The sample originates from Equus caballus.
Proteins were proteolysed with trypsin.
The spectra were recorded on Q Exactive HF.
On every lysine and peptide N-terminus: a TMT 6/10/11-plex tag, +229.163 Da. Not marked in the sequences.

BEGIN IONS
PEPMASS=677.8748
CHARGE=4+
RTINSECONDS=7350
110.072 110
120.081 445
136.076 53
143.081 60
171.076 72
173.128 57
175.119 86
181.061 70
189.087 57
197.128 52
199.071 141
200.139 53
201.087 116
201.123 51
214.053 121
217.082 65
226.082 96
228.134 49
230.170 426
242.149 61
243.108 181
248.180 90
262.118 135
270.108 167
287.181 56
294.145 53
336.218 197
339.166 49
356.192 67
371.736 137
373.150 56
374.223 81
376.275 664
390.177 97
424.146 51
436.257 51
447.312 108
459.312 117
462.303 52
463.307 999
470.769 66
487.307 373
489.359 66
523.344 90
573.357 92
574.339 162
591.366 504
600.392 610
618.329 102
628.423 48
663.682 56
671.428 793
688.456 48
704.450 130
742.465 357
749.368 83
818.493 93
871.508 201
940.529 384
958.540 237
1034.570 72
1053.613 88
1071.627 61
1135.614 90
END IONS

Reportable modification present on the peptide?
No reportable modification.

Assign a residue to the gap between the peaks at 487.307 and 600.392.
Delta = 113.085; match: leucine or isoleucine (L/I) (residue mass 113.084).

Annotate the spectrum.
y1 376.275 | y2 463.307 | y3 591.366 | y4 704.450 | y5 818.493 | y7 1034.570 | y8 1135.614 | b2 374.223 | b3 487.307 | b4 600.392 | b5 671.428 | b6 742.465 | b7 871.508 | b8 958.540 | b9 1071.627 | y3-H2O 573.357 | y3-NH3 574.339 | y3-H2O 2+ 287.181 | b8-H2O 940.529 | b9-H2O 1053.613 | a3 459.312 | int(AA) 143.081 | int(TS-H2O) 171.076 | int(SI-CO) 173.128 | int(TS) 189.087 | int(ES-H2O) 199.071 | int(NL-CO) 200.139 | int(AE) 201.087 | int(SI) 201.123 | int(ES) 217.082 | int(NL) 228.134 | int(QL) 242.149 | int(NQ) 243.108 | int(FN) 262.118 | int(NQL) 356.192 | int(FNQ) 390.177 | immonium F 120.081 | intact tag 230.170

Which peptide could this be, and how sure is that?
1. SGILAAESIFNQLTSENLQSK (99%)

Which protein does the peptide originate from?
Electron transfer flavoprotein-ubiquinone oxidoreductase (ETFDH, F6PZ77), residues 426 to 446 (other genes whose proteins hold it: 1).

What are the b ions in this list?
b2, b3, b4, b5, b6, b7, b8 and b9.

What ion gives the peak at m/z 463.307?
Ion: y2. m/z: 463.307. Corresponds to the last 2 residues (SK), charge 1+.

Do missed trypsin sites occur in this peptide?
None were missed.